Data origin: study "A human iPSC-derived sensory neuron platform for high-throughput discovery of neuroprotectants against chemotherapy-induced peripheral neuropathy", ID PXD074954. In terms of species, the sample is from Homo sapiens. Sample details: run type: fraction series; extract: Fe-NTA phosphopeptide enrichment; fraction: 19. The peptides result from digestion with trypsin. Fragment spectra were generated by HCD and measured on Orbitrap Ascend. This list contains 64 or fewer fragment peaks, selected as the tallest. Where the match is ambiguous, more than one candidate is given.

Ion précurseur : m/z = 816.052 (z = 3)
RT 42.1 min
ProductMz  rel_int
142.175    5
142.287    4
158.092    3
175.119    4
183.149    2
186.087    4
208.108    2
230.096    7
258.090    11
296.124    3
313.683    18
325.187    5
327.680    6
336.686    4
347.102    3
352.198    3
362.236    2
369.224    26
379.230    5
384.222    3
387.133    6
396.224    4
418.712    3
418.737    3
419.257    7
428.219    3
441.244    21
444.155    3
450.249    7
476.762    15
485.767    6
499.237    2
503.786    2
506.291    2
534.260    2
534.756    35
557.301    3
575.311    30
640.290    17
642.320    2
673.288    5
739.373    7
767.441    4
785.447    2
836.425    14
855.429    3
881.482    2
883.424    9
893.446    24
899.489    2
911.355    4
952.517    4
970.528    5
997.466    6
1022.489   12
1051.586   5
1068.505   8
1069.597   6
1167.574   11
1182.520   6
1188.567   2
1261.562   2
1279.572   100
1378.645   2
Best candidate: (tmtpro)-GGSS(ph)PLNAVPC(cam)EGPPGSEPPR
Confidence: near certain, 98%
Theoretical neutral mass: 2445.1320 Da
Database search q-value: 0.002
Protein: Protein PRRC2A (PRRC2A, P48634)
Observed mass: 2445.134 Da
Cleavage: one end was not made by the enzyme
Order not shown by the fragments: P5-L6, G16-E18
Marked peaks:
175.119 y1 +R
369.224 y3 +PP
642.320 y6 +GSE
739.373 y7 +P
836.425 y8 +P
418.712 y8(2+)
893.446 y9 +G
1022.489 y10 +E
1182.520 y11 +C(cam)
1279.572 y12 +P
640.290 y12(2+)
1378.645 y13 +V
362.236 b1 +(tmtpro)-G
419.257 b2 +G
506.291 b3 +S
673.288 b4 +S(ph)
883.424 b6 +PL
997.466 b7 +N
1068.505 b8 +A
1167.574 b9 +V
158.092 y1-NH3
352.198 y3-NH3
1261.562 y12-H2O
575.311 b4-H3PO4
785.447 b6-H3PO4
899.489 b7-H3PO4
970.528 b8-H3PO4
1069.597 b9-H3PO4
855.429 a6
186.087 internal NA
230.096 internal PC(cam)-CO
258.090 internal PC(cam)
325.187 internal PLN
347.102 internal C(cam)EG
387.133 internal PC(cam)E
396.224 internal PLNA
444.155 internal PC(cam)EG